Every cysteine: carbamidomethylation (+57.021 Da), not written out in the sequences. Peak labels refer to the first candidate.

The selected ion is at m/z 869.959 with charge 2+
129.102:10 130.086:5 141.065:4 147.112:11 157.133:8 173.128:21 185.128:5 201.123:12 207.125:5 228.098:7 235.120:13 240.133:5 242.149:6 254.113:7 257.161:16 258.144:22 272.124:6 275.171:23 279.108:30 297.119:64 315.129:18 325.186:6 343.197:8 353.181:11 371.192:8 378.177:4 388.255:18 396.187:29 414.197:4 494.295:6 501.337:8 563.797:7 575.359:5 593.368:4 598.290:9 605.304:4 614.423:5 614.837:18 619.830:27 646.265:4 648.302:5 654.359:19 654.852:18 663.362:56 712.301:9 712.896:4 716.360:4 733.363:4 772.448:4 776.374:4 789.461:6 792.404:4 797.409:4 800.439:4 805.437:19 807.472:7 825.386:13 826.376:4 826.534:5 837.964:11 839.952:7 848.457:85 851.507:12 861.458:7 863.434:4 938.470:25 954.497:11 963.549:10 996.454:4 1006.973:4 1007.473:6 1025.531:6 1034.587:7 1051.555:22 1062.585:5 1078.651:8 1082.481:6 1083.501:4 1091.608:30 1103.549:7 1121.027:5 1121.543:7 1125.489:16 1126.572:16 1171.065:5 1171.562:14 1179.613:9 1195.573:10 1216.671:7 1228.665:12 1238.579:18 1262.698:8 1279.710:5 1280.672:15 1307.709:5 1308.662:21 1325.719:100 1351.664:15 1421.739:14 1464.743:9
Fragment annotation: 147.112: y1, 275.171: y2, 388.255: y3, 501.337: y4, 614.423: y5, 963.549: y8, 1034.587: y9, 1091.608: y10, 1228.665: y11, 614.837: y11++, 1325.719: y12, 663.362: y12++, 712.896: y13++, 141.065: b1, 228.098: b2, 315.129: b3, 414.197: b4, 776.374: b8, 996.454: b10, 1125.489: b11, 1238.579: b12, 1351.664: b13, 1464.743: b14, 129.102: y1-H2O, 130.086: y1-NH3, 257.161: y2-H2O, 258.144: y2-NH3, 1307.709: y12-H2O, 654.359: y12-H2O++, 654.852: y12-NH3++, 297.119: b3-H2O, 396.187: b4-H2O, 207.125: int. PH-CO, 235.120: int. PH, 242.149: int. IQ, 371.192: int. SSVP
Suggested sequence: (+43.01)-PSSVPHGAGYELLIQK, probability 99%
Bond coverage: 14 of 15
From protein: Isochorismatase domain-containing protein 1 (ISOC1, Q96CN7)
Protein positions: 38-53
Taxon: Homo sapiens
Observed mass: 1737.903 Da
Residues the ladder does not order: G9-Y10

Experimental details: In terms of species, the sample is from Homo sapiens. Sample conditions: run type: fraction series; strain: HEK293; material: cells; fraction: 09. Protein cleavage by trypsin. Fragmentation was done with HCD.